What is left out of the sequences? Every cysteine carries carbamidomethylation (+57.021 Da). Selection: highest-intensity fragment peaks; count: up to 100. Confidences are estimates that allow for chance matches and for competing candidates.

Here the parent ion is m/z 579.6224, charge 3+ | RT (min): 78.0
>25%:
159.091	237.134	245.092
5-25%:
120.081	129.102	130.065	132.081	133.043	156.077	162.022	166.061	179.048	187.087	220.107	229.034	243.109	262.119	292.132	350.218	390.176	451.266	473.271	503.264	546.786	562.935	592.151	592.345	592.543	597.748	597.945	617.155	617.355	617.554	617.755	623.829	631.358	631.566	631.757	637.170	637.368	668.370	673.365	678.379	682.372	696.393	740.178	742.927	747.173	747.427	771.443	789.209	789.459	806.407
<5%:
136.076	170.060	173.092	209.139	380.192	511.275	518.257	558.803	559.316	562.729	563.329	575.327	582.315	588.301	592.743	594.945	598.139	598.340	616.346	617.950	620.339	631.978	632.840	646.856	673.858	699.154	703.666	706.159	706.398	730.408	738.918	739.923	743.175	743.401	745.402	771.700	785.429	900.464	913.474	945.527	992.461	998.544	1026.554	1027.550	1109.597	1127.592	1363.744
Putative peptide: KSTGVFQDEELLFSH 90%
Monoisotopic mass: 1735.8417 Da
Intensity explained: 11%
Bonds covered: 8 of 14
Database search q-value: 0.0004
Observed mass: 1735.845 Da
Residues whose order the peaks leave open: K1-V5, Q7-E9
Ions assigned: immonium F = 120.081, a(6) = 592.345, b(5) = 473.271, y(2) = 243.109, y(1) = 156.077, y(3) = 390.176, y(4) = 503.264, b(6) = 620.339, y(5) = 616.346, y(5)-H2O = 598.340, y(6) = 745.402, b(9) = 992.461

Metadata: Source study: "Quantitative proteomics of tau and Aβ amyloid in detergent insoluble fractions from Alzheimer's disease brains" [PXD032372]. Sample organism: Homo sapiens. The peptides come from proteins digested with Lys-N. Note that the data were acquired on Orbitrap Eclipse with HCD fragmentation.